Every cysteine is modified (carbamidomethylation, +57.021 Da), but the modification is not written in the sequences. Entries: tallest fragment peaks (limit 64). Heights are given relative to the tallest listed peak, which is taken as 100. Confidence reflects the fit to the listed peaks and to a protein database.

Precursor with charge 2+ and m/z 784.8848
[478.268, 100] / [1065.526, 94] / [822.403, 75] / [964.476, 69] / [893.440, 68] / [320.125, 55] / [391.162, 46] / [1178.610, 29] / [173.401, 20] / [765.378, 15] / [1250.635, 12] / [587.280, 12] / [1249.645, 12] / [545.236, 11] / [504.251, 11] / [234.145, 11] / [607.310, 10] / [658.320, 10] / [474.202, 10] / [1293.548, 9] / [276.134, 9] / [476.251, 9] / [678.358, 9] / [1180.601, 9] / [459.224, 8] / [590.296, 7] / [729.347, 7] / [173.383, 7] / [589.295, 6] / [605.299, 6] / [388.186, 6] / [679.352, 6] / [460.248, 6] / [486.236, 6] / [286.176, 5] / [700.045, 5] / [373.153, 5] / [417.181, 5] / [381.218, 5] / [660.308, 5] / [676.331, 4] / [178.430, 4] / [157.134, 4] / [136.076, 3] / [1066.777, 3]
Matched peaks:
234.145  y2 +SK
381.218  y3 +F
478.268  y4 +P
607.310  y5 +E
765.378  y7 +SA
822.403  y8 +G
893.440  y9 +A
964.476  y10 +A
1065.526  y11 +T
1178.610  y12 +L
1249.645  y13 +A
320.125  b3 +DGF
391.162  b4 +A
504.251  b5 +L
605.299  b6 +T
676.331  b7 +A
589.295  y5-H2O
373.153  b4-H2O
486.236  b5-H2O
587.280  b6-H2O
658.320  b7-H2O
476.251  a5
276.134  internal-GFA
286.176  internal-ALT
Assignment: DGFALTAAGSAEPFSK [0.99]
PTMs: none
Elemental formula: C70H105N17O24
Intensity explained: 81%
Cleavages seen: 11 of 15
Organism: Ferrimicrobium acidiphilum
Observed mass: 1567.755 Da
Residues whose order the peaks leave open: D1-F3, S10-A11, S15-K16

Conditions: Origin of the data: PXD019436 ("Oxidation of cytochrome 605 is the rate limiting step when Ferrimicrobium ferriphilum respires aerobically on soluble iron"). The analysed material came from Ferrimicrobium acidiphilum DSM 19497. Recorded for this sample: run type: fraction series; strain: DSM 19497; material: cells; fraction: basic reverse phase fraction 08. Digestion: trypsin. Note that the data were acquired on Orbitrap Fusion with HCD fragmentation.